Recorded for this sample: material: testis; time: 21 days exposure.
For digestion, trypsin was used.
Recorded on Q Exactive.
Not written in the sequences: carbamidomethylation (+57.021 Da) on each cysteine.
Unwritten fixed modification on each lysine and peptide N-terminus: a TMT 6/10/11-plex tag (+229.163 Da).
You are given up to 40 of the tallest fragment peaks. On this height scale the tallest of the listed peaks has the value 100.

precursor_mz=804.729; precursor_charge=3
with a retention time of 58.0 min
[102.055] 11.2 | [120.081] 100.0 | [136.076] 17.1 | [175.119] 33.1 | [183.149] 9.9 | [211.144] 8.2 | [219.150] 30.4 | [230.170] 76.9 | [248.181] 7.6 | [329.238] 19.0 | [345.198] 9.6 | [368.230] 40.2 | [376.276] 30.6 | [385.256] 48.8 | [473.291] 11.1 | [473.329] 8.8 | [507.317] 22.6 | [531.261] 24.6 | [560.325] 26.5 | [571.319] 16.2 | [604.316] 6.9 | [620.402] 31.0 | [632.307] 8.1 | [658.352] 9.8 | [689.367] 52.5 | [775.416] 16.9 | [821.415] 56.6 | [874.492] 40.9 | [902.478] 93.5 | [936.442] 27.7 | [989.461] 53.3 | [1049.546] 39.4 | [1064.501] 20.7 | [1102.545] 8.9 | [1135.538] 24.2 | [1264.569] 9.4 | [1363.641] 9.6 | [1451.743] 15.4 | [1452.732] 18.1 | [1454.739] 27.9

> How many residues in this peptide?
The peptide has 20 residues.

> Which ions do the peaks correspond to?
102.055  Imm-E
120.081  Imm-F
136.076  Imm-Y
175.119  y1
183.149  int(PL-CO)
211.144  int(PL)
230.170  tag ion
329.238  b1
368.230  y3-NH3
385.256  y3
473.291  b3
560.325  b4
571.319  y5
658.352  y6
689.367  b5
821.415  y7
902.478  b7
936.442  y8
1049.546  b8
1064.501  y9
1135.538  y10
1264.569  y11
1363.641  y12

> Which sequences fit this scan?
{"VGSSENVFVEAQDYSGEPLR": "99%"}
Likely also present: DGETLEDLMK [z=2] - y1 376.276, y2 507.317, b3 531.261, y3 620.402, b4 632.307, b7 989.461, b8 1102.545